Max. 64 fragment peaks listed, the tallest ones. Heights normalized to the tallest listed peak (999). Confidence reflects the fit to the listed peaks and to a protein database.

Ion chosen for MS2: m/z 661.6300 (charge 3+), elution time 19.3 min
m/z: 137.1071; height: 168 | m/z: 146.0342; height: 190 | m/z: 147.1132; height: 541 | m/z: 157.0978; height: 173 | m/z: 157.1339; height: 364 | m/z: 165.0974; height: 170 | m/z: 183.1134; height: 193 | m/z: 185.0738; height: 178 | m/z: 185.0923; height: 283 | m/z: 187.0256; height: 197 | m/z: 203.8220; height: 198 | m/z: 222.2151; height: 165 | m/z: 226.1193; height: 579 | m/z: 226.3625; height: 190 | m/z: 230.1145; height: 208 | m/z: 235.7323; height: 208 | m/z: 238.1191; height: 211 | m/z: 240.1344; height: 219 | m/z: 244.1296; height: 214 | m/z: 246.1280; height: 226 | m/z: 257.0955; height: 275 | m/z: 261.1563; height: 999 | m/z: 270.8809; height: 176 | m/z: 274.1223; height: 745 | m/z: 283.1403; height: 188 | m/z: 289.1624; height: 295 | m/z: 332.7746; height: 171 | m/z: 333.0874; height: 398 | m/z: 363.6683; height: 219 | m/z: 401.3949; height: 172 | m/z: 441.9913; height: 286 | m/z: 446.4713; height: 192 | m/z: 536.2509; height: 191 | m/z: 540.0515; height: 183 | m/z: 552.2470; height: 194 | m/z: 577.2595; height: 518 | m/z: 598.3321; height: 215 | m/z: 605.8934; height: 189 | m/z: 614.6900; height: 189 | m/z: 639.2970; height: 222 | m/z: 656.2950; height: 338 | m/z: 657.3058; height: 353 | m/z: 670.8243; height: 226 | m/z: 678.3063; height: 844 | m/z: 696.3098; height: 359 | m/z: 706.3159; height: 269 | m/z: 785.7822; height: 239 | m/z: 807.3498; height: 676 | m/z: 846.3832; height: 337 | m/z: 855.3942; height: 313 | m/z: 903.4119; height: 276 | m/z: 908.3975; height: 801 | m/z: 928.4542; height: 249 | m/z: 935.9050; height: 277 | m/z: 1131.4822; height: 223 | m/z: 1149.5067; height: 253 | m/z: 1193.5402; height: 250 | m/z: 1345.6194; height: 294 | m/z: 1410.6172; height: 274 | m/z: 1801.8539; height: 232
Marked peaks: 147.1132 = y1 +K, 261.1563 = y2 +N, 577.2595 = y5 +SND, 678.3063 = y6 +T, 807.3498 = y7 +E, 908.3975 = y8 +T, 855.3942 = y16++, 274.1223 = b2 +LC[Carbamidomethyl], 928.4542 = b9, 244.1296 = y2-NH3, 1149.5067 = y11-CH4SO, 1345.6194 = y13-CH4SO, 696.3098 = y13-H2O++, 846.3832 = y16-H2O++, 246.1280 = a2, 333.0874 = internal-C[Carbamidomethyl]GD
First choice: LC[Carbamidomethyl]GDKPVGTM[Oxidation]TETSNDNK
Estimated confidence: 90%
Mods: carbamidomethylation on C2 and oxidation on M10; Mass error: -2.0 ppm; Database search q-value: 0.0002; Source protein: Suppressor of tumorigenicity 14 protein homolog (st14a, A0A671XMG9); Species: Sparus aurata; Stretches of unproven order: L1-C2, G3-T9, S14-D16

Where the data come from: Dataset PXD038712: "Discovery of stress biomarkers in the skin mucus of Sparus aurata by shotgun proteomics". organism=Sparus aurata. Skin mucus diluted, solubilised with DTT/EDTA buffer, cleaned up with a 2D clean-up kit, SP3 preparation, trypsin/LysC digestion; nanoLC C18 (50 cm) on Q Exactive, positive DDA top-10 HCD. The sample: material: skin mucus; treatment: hypoxia. Protease for the digest: trypsin. Instrument | Q Exactive.